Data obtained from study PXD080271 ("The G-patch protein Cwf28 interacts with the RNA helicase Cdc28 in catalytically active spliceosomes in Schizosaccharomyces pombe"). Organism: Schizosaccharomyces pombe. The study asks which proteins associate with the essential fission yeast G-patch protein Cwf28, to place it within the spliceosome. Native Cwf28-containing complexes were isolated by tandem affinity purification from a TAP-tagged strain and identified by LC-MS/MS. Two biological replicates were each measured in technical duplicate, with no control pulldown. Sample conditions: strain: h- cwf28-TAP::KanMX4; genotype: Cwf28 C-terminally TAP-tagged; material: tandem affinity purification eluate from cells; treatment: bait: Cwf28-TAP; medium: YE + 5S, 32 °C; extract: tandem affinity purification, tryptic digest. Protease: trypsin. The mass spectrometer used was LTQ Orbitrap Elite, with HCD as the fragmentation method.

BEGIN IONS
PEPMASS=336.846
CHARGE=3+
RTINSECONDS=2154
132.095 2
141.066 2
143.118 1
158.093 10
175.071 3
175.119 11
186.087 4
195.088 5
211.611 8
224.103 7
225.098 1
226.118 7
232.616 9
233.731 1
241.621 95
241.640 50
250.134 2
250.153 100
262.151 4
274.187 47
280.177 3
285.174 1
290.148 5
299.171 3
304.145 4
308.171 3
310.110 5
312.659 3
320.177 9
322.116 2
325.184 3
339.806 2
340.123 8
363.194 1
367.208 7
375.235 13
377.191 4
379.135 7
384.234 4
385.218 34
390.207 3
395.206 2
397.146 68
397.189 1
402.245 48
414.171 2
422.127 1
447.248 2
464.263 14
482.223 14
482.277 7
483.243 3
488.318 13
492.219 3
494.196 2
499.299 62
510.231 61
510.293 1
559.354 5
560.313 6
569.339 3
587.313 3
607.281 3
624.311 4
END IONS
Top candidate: DSHGIPQVR
Reliability: 99%
Molecular formula: C42H69N15O14
Monoisotopic mass: 1007.5148 Da
Matched intensity: 67%
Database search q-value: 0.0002
Source protein: Small ribosomal subunit protein uS15 (rps13, P28189)
Location: 56-64
Neutral mass: 1007.516 Da
Order taken from the database: S2-H3
Assignments: 175.12 is y1 | 274.19 is y2 | 402.25 is y3 | 499.30 is y4 | 250.15 is y4^2 | 447.25 is y8^2 | 340.12 is b3 | 397.15 is b4 | 510.23 is b5 | 607.28 is b6 | 304.15 is b6^2 | 158.09 is y1-17 | 384.23 is y3-18 | 385.22 is y3-17 | 482.28 is y4-17 | 241.64 is y4-17^2 | 322.12 is b3-18 | 379.14 is b4-18 | 492.22 is b5-18 | 175.07 is a2 | 195.09 is int HG | 225.10 is int SH | 226.12 is int PQ | 308.17 is int HGI | 325.18 is int PQV | 395.21 is int SHGI